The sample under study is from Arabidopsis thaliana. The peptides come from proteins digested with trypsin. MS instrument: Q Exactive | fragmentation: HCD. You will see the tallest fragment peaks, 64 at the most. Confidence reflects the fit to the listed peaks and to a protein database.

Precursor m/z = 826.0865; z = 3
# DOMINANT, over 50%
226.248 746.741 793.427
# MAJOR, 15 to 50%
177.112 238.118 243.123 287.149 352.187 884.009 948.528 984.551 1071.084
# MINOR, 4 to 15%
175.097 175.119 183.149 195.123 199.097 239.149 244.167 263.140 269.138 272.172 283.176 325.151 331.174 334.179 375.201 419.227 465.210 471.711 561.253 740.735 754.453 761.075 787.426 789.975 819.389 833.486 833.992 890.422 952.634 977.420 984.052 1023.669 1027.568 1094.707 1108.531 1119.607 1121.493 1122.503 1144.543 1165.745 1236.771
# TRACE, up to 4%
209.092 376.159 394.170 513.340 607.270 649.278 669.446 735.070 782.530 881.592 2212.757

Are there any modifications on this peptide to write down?
Modified: yes (phosphorylation on S1).

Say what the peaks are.
513.34: y_5 | 669.45: y_6 | 782.53: y_7 | 881.59: y_8 | 952.63: y_9 | 1023.67: y_10 | 1094.71: y_11 | 1165.75: y_12 | 1236.77: y_13 | 754.45: y_16++ | 789.98: y_17++ | 833.49: y_18++ | 884.01: y_19++ | 948.53: y_20++ | 984.05: y_21++ | 1027.57: y_22++ | 1071.08: y_23++ | 1119.61: y_24++ | 746.74: y_24+++ | 238.12: b_3-H3PO4 | 325.15: b_4-H3PO4 | 793.43: parent-H3PO4+++ | 833.99: y_18++ iso1 | 984.55: y_21++ iso1

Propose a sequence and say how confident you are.
- S(ph)APSSAETSAAAEAAAAAVIRPVVAK (0.99)